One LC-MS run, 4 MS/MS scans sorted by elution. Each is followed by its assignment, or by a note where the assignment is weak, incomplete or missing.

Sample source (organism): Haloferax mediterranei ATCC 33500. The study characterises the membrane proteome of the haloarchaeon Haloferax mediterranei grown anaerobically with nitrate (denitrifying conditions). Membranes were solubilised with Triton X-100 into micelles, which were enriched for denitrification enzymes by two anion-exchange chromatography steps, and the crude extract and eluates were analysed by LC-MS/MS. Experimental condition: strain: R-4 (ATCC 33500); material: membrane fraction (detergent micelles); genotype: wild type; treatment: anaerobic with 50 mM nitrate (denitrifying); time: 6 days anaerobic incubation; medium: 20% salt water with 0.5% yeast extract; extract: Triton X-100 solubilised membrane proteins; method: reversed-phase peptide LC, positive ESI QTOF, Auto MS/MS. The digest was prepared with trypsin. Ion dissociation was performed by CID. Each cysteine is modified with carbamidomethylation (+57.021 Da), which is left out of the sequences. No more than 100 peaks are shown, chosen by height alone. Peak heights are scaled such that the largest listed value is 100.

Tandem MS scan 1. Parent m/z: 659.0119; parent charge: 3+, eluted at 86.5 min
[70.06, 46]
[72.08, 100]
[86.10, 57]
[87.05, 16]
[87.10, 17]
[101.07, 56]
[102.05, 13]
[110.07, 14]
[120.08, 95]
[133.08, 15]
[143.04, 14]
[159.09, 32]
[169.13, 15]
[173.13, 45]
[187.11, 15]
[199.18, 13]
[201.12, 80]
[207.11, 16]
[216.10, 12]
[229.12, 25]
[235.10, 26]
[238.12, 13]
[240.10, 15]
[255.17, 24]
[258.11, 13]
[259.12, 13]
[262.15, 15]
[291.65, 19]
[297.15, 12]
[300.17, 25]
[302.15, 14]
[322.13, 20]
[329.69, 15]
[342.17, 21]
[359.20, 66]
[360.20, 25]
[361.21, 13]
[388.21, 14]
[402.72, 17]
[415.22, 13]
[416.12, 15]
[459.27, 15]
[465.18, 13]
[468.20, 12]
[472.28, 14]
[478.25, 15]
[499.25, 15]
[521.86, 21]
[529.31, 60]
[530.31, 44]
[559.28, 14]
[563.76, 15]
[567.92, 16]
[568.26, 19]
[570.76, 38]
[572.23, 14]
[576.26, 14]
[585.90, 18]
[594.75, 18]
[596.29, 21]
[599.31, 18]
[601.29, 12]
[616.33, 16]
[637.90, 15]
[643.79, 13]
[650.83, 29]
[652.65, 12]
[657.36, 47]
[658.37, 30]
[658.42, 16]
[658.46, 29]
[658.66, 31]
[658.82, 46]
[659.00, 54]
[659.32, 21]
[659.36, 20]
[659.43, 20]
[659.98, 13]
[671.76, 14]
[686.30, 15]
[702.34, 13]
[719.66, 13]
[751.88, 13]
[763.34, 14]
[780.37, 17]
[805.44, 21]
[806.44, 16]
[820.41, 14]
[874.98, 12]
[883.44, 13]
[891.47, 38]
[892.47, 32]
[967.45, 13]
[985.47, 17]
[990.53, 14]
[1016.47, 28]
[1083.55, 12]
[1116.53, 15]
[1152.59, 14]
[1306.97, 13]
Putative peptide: WIDLAQEQVSFQGLPSR via the M+1 peak (prob. 99%)
Modified residues: none
Calculated monoisotopic mass: 1973.0007 Da
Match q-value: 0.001
Neutral mass: 1974.014 Da (M+1 peak)
What each peak is: 72.08 Imm-V, 120.08 Imm-F, 359.20 y3, 529.31 y5, 86.10 Imm-L/I, 101.07 Imm-Q, 657.36 y6, 70.06 Imm-P, 530.31 y5 isotope, 891.47 y8, 159.09 Imm-W, 892.47 y8 isotope, 658.37 y6 isotope, 300.17 b2, 360.20 y3 isotope, 342.17 y3-NH3, 599.31 b5, 402.72 y7++, 262.15 y2, 990.53 y9, 472.28 y4, 1152.59 b10-H2O, 967.45 b8-NH3, 102.05 Imm-E, 361.21 y3 2nd isotope, 1083.55 b9

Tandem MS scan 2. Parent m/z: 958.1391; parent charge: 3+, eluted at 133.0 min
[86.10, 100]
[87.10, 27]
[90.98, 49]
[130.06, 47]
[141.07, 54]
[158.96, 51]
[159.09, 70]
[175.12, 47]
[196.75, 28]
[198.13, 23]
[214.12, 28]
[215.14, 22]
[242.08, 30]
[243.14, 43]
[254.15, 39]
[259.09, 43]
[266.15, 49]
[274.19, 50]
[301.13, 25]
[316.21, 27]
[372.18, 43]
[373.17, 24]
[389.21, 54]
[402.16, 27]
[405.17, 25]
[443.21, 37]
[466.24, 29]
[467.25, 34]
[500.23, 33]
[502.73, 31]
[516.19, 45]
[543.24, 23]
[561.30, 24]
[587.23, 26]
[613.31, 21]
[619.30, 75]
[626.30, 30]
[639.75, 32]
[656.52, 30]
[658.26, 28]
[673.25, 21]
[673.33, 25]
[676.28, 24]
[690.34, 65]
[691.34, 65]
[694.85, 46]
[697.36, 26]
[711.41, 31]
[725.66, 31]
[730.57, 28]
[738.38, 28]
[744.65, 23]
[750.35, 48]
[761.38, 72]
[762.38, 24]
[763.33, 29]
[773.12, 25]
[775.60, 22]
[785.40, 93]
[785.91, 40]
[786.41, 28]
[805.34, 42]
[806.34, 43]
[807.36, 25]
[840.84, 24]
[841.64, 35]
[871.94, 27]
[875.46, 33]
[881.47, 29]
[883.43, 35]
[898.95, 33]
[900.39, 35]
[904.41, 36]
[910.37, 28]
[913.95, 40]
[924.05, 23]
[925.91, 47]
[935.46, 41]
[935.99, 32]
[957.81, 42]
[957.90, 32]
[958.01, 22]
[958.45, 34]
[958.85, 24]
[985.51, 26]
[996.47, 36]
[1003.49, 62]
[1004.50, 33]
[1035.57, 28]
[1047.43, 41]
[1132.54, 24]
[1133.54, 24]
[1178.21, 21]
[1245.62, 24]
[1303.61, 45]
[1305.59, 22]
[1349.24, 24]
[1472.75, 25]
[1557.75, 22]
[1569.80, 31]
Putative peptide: N(deam)GDIDAAFVVGGWPVGAIEELAATEDVR (prob. 90%)
Modified residues: deamidation on N1
Calculated monoisotopic mass: 2871.3927 Da
Precursor error: +1.0 ppm
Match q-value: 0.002
Neutral mass: 2871.395 Da
What each peak is: 86.10 Imm-L/I, 785.40 y15++, 619.30 y5, 761.38 y7, 159.09 Imm-W, 690.34 y6, 1003.49 b10, 389.21 y3, 274.19 y2, 175.12 y1, 516.19 b5, 1303.61 b13, 806.34 b8 isotope, 372.18 y3-NH3, 805.34 b8, 935.46 y18++, 785.91 y15++ isotope, 443.21 internal-AIEE, 904.41 b9, 1004.50 b10 isotope, 1569.80 y15, 214.12 internal-VGG, 658.26 b7, 786.41 y15++ 2nd isotope, 587.23 b6, 985.51 y9-H2O, 301.13 internal-GGW, 1472.75 y14, 1245.62 y11, 1133.54 y10 isotope, 1132.54 y10, 373.17 internal-AATE

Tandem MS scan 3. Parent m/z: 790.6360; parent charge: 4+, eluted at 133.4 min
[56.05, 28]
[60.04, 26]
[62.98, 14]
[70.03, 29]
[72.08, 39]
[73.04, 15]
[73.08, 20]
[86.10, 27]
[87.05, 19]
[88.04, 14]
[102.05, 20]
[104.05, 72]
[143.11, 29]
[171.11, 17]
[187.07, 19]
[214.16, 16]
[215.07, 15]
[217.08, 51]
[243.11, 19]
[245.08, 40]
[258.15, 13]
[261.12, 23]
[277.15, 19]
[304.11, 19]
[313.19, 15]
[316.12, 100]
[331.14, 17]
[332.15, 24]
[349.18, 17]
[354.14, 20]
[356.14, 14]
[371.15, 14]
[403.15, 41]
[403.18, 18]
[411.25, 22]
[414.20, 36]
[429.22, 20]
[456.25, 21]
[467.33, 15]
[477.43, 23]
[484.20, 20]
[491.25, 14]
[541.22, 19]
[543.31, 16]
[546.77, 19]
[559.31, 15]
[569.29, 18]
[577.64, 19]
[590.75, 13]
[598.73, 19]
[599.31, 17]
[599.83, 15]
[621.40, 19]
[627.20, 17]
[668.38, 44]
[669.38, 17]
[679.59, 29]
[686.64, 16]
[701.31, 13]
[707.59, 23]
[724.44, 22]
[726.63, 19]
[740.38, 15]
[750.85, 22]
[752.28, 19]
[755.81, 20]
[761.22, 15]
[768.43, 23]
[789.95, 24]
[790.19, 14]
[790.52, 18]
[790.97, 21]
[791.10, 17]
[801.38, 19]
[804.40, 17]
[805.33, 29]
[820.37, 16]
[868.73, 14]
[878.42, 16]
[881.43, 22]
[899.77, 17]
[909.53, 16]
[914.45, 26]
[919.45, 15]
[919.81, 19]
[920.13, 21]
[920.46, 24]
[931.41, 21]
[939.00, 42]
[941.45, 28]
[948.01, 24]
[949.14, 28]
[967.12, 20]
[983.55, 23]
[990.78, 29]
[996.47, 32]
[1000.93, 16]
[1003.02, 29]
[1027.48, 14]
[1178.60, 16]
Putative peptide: DEASPYAAMQMAESVADQIK(carb)AAGISGLHVR (prob. 25%)
Neutral mass: 3158.515 Da
What each peak is: 316.12 b3, 104.05 Imm-M, 217.08 a2, 668.38 y6, 939.00 y18-NH3++, 403.15 b4, 245.08 b2, 72.08 Imm-V, 414.20 internal-VADQ, 805.33 b8, 86.10 Imm-L/I, 411.25 y3, 102.05 Imm-E, 919.81 y26+++, 331.14 internal-AMQ, 909.53 y9, 313.19 internal-AAGI, 88.04 a1

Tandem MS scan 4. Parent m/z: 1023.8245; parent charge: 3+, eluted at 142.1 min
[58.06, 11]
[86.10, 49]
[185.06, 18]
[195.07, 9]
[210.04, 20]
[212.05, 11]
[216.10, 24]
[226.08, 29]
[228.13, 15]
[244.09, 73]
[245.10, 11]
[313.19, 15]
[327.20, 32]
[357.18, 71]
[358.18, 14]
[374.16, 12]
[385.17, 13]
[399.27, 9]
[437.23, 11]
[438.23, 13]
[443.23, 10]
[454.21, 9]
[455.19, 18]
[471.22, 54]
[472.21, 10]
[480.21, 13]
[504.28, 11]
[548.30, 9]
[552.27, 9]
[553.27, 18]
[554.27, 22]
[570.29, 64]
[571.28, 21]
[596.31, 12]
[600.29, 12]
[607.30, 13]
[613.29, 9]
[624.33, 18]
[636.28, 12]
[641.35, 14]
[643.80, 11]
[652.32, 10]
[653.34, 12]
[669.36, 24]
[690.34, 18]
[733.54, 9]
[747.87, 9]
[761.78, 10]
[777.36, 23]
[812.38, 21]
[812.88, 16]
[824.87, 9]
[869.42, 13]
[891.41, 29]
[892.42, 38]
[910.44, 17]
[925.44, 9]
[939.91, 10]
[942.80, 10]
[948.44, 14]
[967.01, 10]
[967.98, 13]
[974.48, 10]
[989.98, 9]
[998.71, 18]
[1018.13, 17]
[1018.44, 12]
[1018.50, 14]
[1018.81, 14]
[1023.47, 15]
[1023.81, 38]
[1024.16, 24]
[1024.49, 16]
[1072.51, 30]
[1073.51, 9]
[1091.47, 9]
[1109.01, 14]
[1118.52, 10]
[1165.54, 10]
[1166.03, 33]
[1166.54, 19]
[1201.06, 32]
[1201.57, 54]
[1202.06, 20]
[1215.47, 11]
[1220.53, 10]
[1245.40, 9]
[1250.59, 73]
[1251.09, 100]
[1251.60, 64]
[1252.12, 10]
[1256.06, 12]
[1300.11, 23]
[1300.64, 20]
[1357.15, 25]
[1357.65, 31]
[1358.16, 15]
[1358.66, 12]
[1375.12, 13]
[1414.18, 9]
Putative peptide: NELNVVADAFTAGAVELIEEAGGSADLSER plus a sodium ion in place of a proton (+21.982 Da), site not determined (prob. 40%)
Neutral mass: 3068.452 Da
What each peak is: 1251.09 y25++ isotope, 244.09 b2, 1250.59 y25++, 357.18 b3, 570.29 b5, 1251.60 y25++ 2nd isotope, 471.22 b4, 1201.57 y24++ isotope, 86.10 Imm-L/I, 327.20 internal-LNV, 1201.06 y24++, 1357.65 y27++ isotope, 1072.51 y21++, 226.08 b2-H2O, 891.41 y9, 1357.15 y27++, 216.10 a2, 669.36 b6, 1300.11 y26++, 777.36 y7, 1202.06 y24++ 2nd isotope, 690.34 y6, 553.27 b5-NH3, 1018.13 precursor-NH3+++, 313.19 internal-NVV, 1358.16 y27++ 2nd isotope, 228.13 internal-LN, 948.44 y19++, 358.18 b3 isotope, 374.16 y3-NH3, 1358.66 y27++ 3rd isotope, 245.10 b2 isotope, 504.28 y4, 942.80 y28+++, 1165.54 y23++, 1220.53 y12, 652.32 b6-NH3, 1091.47 y11, 989.98 y20-H2O++, 552.27 b5-H2O